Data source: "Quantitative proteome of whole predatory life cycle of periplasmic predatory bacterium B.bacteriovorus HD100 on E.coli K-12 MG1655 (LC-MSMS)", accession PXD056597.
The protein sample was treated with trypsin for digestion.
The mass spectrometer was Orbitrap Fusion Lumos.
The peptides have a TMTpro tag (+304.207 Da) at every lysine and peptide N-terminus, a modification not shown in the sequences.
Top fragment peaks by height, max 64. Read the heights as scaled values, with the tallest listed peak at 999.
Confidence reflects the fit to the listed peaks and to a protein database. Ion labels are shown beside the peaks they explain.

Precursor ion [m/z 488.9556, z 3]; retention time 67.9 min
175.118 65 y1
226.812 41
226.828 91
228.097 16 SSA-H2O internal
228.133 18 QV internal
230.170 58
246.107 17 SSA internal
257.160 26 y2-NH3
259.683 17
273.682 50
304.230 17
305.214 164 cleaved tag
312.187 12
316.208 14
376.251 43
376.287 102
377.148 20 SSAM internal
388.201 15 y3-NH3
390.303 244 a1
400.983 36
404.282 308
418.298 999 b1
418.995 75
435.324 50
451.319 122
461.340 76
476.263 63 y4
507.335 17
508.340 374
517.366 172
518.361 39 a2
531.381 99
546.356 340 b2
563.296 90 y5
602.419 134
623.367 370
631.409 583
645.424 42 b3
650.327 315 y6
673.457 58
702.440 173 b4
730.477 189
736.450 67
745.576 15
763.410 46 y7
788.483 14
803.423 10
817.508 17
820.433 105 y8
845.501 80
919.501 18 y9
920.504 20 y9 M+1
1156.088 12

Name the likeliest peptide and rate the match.
#1 IQVGISSAMVR (prob. 99%)

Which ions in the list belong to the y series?
y1, y4, y5, y6, y7, y8 and y9.

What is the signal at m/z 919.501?
The ion y9 gives the peak at m/z 919.501; it corresponds to the last 9 residues (VGISSAMVR), charge 1+.

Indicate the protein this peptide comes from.
Transketolase-like pyrimidine-binding domain-containing protein (Bd3475, Q6MHR5), residues 352 to 362.